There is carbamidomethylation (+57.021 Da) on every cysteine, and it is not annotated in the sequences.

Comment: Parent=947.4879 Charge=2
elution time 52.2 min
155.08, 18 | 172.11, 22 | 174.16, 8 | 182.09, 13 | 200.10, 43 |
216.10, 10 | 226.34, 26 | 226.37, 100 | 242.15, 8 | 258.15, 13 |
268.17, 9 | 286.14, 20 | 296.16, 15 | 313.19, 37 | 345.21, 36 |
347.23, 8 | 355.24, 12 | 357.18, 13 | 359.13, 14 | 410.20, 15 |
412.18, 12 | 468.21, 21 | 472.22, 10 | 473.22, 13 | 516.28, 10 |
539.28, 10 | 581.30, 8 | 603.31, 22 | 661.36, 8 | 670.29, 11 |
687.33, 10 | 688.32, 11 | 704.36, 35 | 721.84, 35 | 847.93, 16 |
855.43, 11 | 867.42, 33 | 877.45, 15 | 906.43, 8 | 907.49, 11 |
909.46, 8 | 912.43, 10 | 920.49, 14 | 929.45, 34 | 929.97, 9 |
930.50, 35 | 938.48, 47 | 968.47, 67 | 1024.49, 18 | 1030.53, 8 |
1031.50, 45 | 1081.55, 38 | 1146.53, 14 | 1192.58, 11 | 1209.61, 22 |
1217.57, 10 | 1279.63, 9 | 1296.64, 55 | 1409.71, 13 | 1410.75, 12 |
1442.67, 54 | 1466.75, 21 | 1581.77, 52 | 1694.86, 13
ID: QALN[Deamidated]GLSQLTYTSGNPTK (confidence 90%)
Molecular formula: C81H132N22O30
Calculated mass: 1892.9480 Da
Share of listed intensity explained: 54%
Bonds covered: 12 of 17
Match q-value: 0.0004
Protein: Uveal autoantigen with coiled-coil domains and ankyrin repeats (UACA, Q9BZF9)
Residues: 1333-1350
Species: Homo sapiens
Observed mass: 1892.961 Da
Residues whose order the peaks leave open: Q1-A2, G5-L6, G14-N15, P16-K18
Labelled peaks:
  172.11 a2
  182.09 b2-H2O
  200.10 b2
  216.10 int. SQ
  242.15 int. QL
  258.15 int. GLS
  286.14 int. LN[Deamidated]G
  296.16 b3-NH3
  313.19 b3
  345.21 y3
  357.18 int. ALN[Deamidated]G
  410.20 b4-H2O
  468.21 b5-NH3
  516.28 y5
  581.30 b6-NH3
  603.31 y6
  687.33 y7-NH3
  704.36 y7
  847.93 y16++
  867.42 y8
  909.46 b9-NH3
  938.48 parent-H2O++
  968.47 y9
  1081.55 y10
  1192.58 y11-NH3
  1209.61 y11
  1279.63 y12-NH3
  1296.64 y12
  1466.75 y14
  1581.77 y15
  1694.86 y16

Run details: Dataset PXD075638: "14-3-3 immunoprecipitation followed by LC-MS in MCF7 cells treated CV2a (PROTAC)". Organism: Homo sapiens. Experimental condition: strain: MCF7; material: cells; extract: pan-14-3-3 immunoprecipitation. Digestion of the proteins employed trypsin. MS instrument: Orbitrap Exploris 480 | fragmentation: HCD.